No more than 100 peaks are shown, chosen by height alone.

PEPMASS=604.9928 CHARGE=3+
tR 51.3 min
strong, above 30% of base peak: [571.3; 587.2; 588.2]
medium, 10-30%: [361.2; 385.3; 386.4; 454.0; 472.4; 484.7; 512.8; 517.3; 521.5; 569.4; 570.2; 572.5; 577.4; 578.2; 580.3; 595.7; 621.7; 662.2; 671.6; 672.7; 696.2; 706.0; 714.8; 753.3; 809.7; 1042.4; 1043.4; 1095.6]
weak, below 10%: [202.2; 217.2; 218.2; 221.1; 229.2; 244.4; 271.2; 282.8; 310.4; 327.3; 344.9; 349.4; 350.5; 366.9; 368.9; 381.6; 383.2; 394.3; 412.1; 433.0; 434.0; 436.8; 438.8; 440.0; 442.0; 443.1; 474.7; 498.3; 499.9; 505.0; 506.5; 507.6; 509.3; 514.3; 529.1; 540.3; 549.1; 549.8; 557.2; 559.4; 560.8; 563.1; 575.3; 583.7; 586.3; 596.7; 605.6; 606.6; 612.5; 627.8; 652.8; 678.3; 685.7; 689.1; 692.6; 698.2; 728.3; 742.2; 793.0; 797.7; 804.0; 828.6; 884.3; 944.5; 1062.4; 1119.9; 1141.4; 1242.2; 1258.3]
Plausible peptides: {"M[Oxidation]YDFLDKLVTVSLPR": 0.99}
Molecular formula: C83H133N19O24S
Precursor error: +4.1 ppm
Bond coverage: 4 of 14
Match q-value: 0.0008
Species: Trichococcus patagoniensis
Precursor neutral mass: 1811.957 Da
Fragment assignments: 385.3 y3, 472.4 y4, 1042.4 b8, 1141.4 b9, 671.6 b11++, 714.8 b12++, 512.8 b8-H2O++, 706.0 b12-H2O++, 571.3 y5 or b9++, 1043.4 b8 iso1

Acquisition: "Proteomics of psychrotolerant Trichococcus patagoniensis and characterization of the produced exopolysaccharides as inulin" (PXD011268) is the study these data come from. Organism of origin: Trichococcus patagoniensis. Experimental condition: strain: DSM 18806T; material: cells; treatment: growth at 0 °C; extract: French press lysate, in-gel tryptic digest; fraction: gel slice a. The protein sample was treated with trypsin for digestion. Setup: LTQ Orbitrap, CID. MS2 resolution: low (0.5 m/z tolerance).